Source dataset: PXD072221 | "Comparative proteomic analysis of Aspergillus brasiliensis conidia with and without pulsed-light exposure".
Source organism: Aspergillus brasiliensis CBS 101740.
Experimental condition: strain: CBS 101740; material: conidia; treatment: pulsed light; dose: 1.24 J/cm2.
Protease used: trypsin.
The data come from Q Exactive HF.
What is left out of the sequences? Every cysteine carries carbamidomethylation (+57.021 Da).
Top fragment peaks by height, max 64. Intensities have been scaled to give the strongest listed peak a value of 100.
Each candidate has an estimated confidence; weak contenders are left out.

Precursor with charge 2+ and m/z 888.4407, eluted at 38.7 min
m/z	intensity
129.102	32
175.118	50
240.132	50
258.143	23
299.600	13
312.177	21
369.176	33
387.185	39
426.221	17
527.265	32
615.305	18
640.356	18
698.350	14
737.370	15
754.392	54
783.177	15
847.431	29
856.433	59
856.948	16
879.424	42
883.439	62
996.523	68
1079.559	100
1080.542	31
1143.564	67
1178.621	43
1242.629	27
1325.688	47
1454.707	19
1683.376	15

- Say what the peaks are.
  1079.559 y9-CH4SO, 996.523 y8, 1143.564 y9, 883.439 y7, 754.392 y6, 175.118 y1, 240.132 b2-H2O, 1325.688 y11-CH4SO, 1178.621 y10-CH4SO, 879.424 p-H2O++, 387.185 b3, 369.176 b3-H2O, 527.265 y4, 1242.629 y10, 258.143 b2, 312.177 y2, 640.356 y5, 615.305 b5-H2O, 426.221 y3, 737.370 y6-NH3

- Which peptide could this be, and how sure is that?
  EKEFVM(+15.99)LENLTNHR
Match probability: 0.99

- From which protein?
  LTD domain-containing protein (ASPBRDRAFT_61553, A0A1L9V2F2), residues 272 to 285.

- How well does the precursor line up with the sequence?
  Computed m/z 888.4409, giving -0.2 ppm error.